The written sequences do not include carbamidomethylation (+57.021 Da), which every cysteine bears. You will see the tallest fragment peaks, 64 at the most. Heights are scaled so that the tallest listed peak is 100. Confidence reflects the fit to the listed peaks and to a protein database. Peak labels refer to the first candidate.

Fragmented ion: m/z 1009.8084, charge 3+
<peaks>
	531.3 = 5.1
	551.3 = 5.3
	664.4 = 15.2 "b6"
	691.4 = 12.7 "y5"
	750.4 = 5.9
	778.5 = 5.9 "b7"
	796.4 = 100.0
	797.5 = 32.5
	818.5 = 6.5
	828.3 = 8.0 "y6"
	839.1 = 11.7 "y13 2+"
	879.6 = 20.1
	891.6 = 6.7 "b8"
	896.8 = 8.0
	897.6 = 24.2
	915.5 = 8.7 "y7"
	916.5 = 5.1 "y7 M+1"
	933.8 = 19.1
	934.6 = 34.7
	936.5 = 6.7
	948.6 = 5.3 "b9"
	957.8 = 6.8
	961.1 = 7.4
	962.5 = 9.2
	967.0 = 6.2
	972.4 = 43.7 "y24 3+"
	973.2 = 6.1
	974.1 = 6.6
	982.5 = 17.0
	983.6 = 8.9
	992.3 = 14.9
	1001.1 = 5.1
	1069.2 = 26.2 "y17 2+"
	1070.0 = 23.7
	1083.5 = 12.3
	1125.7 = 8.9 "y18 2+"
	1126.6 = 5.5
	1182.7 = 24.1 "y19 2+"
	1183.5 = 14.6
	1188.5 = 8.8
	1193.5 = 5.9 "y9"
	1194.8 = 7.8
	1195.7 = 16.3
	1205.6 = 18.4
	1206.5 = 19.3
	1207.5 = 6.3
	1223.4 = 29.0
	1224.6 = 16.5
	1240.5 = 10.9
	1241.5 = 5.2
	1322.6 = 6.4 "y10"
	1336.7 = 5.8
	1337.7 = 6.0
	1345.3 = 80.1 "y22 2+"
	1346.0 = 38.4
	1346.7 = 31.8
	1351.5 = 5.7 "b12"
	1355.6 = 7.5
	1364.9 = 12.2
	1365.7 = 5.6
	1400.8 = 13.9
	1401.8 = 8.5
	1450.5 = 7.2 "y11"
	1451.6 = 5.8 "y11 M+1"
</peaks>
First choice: IPQPLDNIGCQDLLQEDYSHCGWLR
Confidence: 99%
Calculated monoisotopic mass: 3026.4015 Da | Matched intensity: 30% | Cleavages seen: 13 of 24 | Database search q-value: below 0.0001

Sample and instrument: Species sampled: Magallana gigas. Sample details: material: gill mitochondria; extract: phosphoprotein-enriched mitochondrial proteins. Digest: trypsin. The fragment scans are low resolution (about ±0.5 m/z).